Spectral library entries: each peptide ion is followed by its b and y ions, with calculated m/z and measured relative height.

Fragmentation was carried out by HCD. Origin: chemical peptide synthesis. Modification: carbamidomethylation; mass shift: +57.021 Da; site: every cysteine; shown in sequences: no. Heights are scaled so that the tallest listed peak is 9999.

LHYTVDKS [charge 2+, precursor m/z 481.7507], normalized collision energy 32
106.050;400 y1
234.145;1700 y2
251.150;9999 b2
349.172;1600 y3
414.214;2600 b3
425.209;3401 y7^2+
448.240;800 y4
515.261;800 b4
549.288;1400 y5
614.330;500 b5
712.351;3701 y6
729.357;1200 b6
849.410;300 y7

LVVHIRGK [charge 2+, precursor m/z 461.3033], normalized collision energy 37
147.113;3100 y1
213.160;5297 b2
305.693;9999 y5^2+
355.227;3701 y6^2+
360.235;1400 y3
404.761;900 y7^2+
473.319;5497 y4
610.378;8500 y5
709.447;8998 y6
808.515;1600 y7

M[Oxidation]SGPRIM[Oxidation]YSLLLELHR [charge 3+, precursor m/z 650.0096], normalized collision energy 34
175.119;4099 y1
235.075;1500 b2
292.096;200 b3
312.178;1999 y2
329.671;400 b6^2+
334.198;900 y5^2+
390.740;400 y6^2+
403.188;1700 b7^2+
425.262;3701 y3
484.720;800 b8^2+
528.236;1300 b9^2+
554.305;6801 y4
641.320;400 b11^2+
658.334;800 b6
667.389;9999 y5
780.473;6601 y6
805.370;1200 b7
828.966;500 y13^2+
857.477;1400 y14^2+
893.557;2400 y7
900.993;800 y15^2+
968.433;300 b8
980.589;1200 y8
1055.465;1500 b9
1143.652;800 y9
1168.549;1300 b10
1281.633;300 b11

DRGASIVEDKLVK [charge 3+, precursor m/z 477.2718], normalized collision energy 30
147.113;1846 y1
244.184;308 y4^2+
246.181;461 y2
300.659;154 b6^2+
301.697;615 y5^2+
350.193;308 b7^2+
359.265;615 y3
366.219;308 y6^2+
400.194;461 b4
415.753;2307 y7^2+
472.228;308 b9^2+
487.226;6308 b5
592.817;1230 b11^2+
600.310;9999 b6
602.387;1999 y5
642.351;769 b12^2+
699.378;1692 b7
731.430;5229 y6
828.421;615 b8
830.498;2307 y7
943.448;461 b9

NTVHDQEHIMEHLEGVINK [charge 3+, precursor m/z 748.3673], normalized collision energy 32
147.113;4199 y1
216.098;5898 b2
261.156;9999 y2
315.166;1600 b3
374.240;3999 y3
452.225;1899 b4
455.261;1500 y8^2+
481.210;6401 b8^2+
530.330;3100 y5
537.752;2400 b9^2+
567.252;1700 b5
585.303;1400 y10^2+
603.272;1100 b10^2+
641.845;1200 y11^2+
659.372;3200 y6
667.793;2199 b11^2+
695.311;500 b6
710.374;2300 y12^2+
736.323;3501 b12^2+
772.456;3000 y7
792.865;2099 b13^2+
824.353;3000 b7
838.925;400 y14^2+
857.386;1999 b14^2+
885.897;5600 b15^2+
896.438;4099 y15^2+
909.515;2700 y8
935.431;4499 b16^2+
961.412;2600 b8
964.968;4899 y16^2+
991.973;1200 b17^2+
1014.502;1500 y17^2+
1038.558;1800 y9
1048.995;400 b18^2+
1074.496;1300 b9
1169.598;3401 y10
1205.537;500 b10
1282.682;400 y11
1334.579;1100 b11

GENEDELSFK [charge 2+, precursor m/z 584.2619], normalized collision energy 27
147.113;1700 y1
187.071;6000 b2
294.181;2500 y2
301.114;1200 b3
381.213;5200 y3
430.157;600 b4
491.230;2600 y8^2+
494.297;2500 y4
545.184;200 b5
555.751;200 y9^2+
623.340;2400 y5
674.226;200 b6
738.367;8100 y6
787.310;200 b7
867.409;4499 y7
874.342;100 b8
981.452;9999 y8

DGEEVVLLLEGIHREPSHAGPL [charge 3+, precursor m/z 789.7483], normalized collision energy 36
132.102;2700 y1
173.056;4399 b2
229.155;6801 y2
286.176;1500 y3
302.098;9999 b3
357.213;900 y4
431.141;9599 b4
494.272;1800 y5
530.209;4799 b5
550.783;1600 y10^2+
607.325;400 y11^2+
629.278;1700 b6
635.836;4199 y12^2+
678.357;3000 y7
700.357;2800 y13^2+
756.900;5297 y14^2+
807.400;600 y8
813.442;6000 y15^2+
869.984;6401 y16^2+
919.518;7797 y17^2+
963.501;1999 y9
969.052;2900 y18^2+
1033.573;1899 y19^2+
1100.560;1899 y10
1270.665;1200 y12
1399.708;700 y13

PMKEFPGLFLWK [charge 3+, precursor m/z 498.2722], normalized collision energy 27
147.113;1899 y1
229.101;800 b2
297.176;1100 y4^2+
317.157;2300 b5^2+
333.192;3798 y2
353.718;500 y5^2+
357.195;900 b3
365.683;1700 b6^2+
394.194;1400 b7^2+
430.755;9999 y7^2+
446.276;3100 y3
450.736;2900 b8^2+
486.238;1400 b4
504.289;400 y8^2+
524.270;900 b9^2+
580.812;700 b10^2+
593.345;7597 y4
632.858;2099 y10^2+
633.307;3000 b5
673.852;500 b11^2+
698.378;3100 y11^2+
706.429;2199 y5
763.450;6201 y6
787.381;1700 b7
860.503;3999 y7
900.465;1100 b8
1007.571;300 y8
1047.533;600 b9
1136.614;700 y9
1160.617;800 b10

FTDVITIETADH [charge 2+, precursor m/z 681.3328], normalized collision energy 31
156.077;3999 y1
249.123;3501 b2
271.104;2400 y2
342.141;1600 y3
364.150;9198 b3
443.188;3200 y4
450.227;100 y8^2+
463.219;3701 b4
572.231;3200 y5
576.303;600 b5
677.350;400 b6
685.315;2800 y6
786.363;9999 y7
899.447;7201 y8
998.515;1200 y9
1113.542;3501 y10
1214.590;600 y11

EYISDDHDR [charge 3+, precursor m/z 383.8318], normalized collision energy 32
175.119;5000 y1
214.106;2800 y3^2+
271.620;3501 y4^2+
290.146;2600 y2
329.133;3899 y5^2+
372.649;9999 y6^2+
427.205;5400 y3
429.191;700 y7^2+
542.232;4099 y4
657.259;2900 y5
744.291;6201 y6
857.375;300 y7

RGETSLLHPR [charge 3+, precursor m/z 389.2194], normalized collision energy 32
175.119;5000 y1
205.119;2400 y3^2+
214.130;400 b2
261.661;500 y4^2+
272.172;9999 y2
343.172;1400 b3
409.231;6899 y3
444.220;1400 b4
505.275;200 y9^2+
522.315;5497 y4
531.252;6498 b5
635.399;900 y5
644.336;4699 b6
722.431;400 y6
757.420;2099 b7

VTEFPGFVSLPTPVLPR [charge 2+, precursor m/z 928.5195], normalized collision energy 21
201.123;500 b2
272.172;1899 y2
330.166;1800 b3
385.256;800 y3
477.234;2600 b4
574.287;400 b5
581.377;1400 y5
631.309;300 b6
682.425;100 y6
690.406;9999 y13^2+
763.940;3300 y14^2+
778.377;1500 b7
779.477;6699 y7
828.461;600 y15^2+
877.445;2300 b8
878.985;200 y16^2+
892.561;1800 y8
964.477;900 b9
979.594;3999 y9
1077.562;2500 b10
1078.662;1999 y10
1225.730;300 y11
1275.662;400 b12
1282.752;600 y12
1379.805;5297 y13
1471.783;300 b14
1526.873;300 y14
1584.867;500 b15
1655.916;100 y15